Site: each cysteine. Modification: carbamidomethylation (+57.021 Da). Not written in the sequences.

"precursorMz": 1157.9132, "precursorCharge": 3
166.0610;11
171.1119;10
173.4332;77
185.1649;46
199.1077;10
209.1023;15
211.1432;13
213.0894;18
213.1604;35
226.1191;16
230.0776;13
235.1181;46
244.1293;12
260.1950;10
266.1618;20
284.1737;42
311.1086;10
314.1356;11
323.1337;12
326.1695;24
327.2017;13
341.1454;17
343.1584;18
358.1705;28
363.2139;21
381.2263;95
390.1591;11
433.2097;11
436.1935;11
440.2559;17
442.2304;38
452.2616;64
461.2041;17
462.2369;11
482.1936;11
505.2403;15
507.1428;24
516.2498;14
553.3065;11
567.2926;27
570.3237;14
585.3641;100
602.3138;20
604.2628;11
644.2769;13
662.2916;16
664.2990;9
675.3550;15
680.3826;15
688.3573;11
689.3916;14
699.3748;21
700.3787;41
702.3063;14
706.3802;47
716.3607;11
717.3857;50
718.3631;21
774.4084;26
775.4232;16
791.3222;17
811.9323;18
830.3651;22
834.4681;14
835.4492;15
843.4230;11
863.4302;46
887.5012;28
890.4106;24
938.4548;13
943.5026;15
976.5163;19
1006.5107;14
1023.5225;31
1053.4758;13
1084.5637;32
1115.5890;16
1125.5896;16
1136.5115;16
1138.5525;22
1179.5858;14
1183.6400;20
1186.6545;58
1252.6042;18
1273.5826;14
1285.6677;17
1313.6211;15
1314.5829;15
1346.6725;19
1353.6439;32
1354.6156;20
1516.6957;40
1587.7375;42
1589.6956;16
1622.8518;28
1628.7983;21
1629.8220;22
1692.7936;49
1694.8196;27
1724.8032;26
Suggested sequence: VLNDKFGIVEGLM[Oxidation]TTIHAYTNDQNTLDAPHK, confident, 99%
Formula: C152H239N41O50S; Monoisotopic mass: 3470.7140 Da; Intensity explained: 38%; Backbone bonds with an ion: 20 of 30; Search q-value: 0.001; Protein's organism: Fusobacterium nucleatum; Precursor neutral mass: 3470.718 Da; Residues the ladder does not order: V1-L2, V9-E10, G11-I16, Q23-T25, H30-K31
Fragment annotation: a2 185.1649 | b2 213.1604 | y2-H2O 266.1618 | y2 284.1737 | b3 327.2017 | int(NDK) 358.1705 | y3-H2O 363.2139 | y3 381.2263 | b4 442.2304 | y4 452.2616 | int(NDKF) 505.2403 | b5-NH3 553.3065 | y5 567.2926 | b5 570.3237 | y6 680.3826 | b6-H2O 699.3748 | b6-NH3 700.3787 | b6 717.3857 | b7 774.4084 | b8 887.5012 | y9-NH3 1006.5107 | y9 1023.5225 | b10 1115.5890 | y10 1138.5525 | y11 1252.6042 | y12 1353.6439 | y13 1516.6957 | y14 1587.7375 | y15 1724.8032

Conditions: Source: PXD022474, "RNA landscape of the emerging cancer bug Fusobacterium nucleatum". The sample was taken from Fusobacterium nucleatum subsp. nucleatum ATCC 23726. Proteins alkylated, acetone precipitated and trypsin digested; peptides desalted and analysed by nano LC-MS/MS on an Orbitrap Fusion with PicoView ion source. Conditions of this sample: strain: ATCC 23726. The peptides result from digestion with trypsin. Spectra from Orbitrap Fusion, fragmentation method HCD.